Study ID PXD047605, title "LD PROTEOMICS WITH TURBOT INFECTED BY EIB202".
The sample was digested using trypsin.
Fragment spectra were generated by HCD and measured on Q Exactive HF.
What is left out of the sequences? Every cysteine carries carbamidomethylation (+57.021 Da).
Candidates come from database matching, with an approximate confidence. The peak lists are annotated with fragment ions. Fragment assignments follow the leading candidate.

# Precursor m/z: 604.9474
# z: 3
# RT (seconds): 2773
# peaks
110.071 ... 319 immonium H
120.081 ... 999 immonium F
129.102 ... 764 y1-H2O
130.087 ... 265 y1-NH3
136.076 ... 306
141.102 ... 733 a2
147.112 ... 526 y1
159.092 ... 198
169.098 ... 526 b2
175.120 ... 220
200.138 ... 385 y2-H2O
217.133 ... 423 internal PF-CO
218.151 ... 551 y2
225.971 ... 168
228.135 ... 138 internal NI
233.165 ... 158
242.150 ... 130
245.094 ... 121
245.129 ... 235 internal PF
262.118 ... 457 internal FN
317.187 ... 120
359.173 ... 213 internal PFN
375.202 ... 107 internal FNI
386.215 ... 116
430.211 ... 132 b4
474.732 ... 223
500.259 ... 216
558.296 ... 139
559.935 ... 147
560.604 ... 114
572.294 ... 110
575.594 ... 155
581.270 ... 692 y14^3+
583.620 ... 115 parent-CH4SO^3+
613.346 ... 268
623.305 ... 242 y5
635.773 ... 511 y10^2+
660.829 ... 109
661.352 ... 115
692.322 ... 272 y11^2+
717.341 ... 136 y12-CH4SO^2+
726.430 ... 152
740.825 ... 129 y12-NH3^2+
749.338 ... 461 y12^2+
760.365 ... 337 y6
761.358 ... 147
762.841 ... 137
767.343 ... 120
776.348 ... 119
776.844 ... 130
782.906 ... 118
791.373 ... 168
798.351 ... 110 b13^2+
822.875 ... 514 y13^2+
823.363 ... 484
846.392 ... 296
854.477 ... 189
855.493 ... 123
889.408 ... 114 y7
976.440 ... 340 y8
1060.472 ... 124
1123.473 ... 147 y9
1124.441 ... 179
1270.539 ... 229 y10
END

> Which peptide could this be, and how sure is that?
1. APFNIFM(ox)SEHFEEAK [99%]
Probable second peptide in the scan: VKDSDDSVIQLLNPNR, charge 3, m/z 604.99; its peaks: 175.120 = y1, 386.215 = y3, 500.259 = y4, 613.346 = y5, 726.430 = y6, 846.392 = b8